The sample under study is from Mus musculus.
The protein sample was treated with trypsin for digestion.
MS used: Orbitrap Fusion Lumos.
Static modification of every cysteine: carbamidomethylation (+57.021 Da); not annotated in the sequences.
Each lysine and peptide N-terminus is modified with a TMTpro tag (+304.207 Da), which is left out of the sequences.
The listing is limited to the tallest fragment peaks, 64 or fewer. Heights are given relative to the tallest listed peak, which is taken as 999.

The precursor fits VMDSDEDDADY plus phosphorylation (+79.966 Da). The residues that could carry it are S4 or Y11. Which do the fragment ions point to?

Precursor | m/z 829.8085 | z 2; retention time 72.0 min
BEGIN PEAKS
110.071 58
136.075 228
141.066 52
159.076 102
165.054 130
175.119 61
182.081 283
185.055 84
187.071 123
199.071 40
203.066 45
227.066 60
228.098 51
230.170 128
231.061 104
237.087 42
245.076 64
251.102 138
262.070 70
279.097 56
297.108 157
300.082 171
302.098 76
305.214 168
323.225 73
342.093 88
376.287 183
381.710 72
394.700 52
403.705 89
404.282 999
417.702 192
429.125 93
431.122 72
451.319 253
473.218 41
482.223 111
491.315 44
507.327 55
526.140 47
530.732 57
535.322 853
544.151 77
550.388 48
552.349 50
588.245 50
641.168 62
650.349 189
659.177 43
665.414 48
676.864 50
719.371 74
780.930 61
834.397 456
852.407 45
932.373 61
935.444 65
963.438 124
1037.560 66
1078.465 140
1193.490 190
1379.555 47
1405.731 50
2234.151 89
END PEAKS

S4 bears the modification, and the peptide is VMDS[Phospho]DEDDADY. Modification at S4 explains y1 at 182.081, y2 at 297.108 and b5 at 932.373; modification at Y11 does not.

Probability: 99%
Identified fragments: b1 404.282 | b2 535.322 | b5-H3PO4 834.397 | y1 182.081 | imm. Y 136.075 | b8-H3PO4 1193.490 | b3 650.349 | a1 376.287 | whole tag 305.214 | y2 297.108 | b7-H3PO4 1078.465 | b6-H3PO4 963.438 | int DA 187.071 | int DD 231.061 | int DA-CO 159.076 | int DDA 302.098 | b4-H3PO4 719.371 | int DE 245.076 | b5 932.373 | int DE-H2O 227.066 | y2-H2O 279.097 | a2 507.327 | b10-H3PO4 1379.555 | int DD-CO 203.066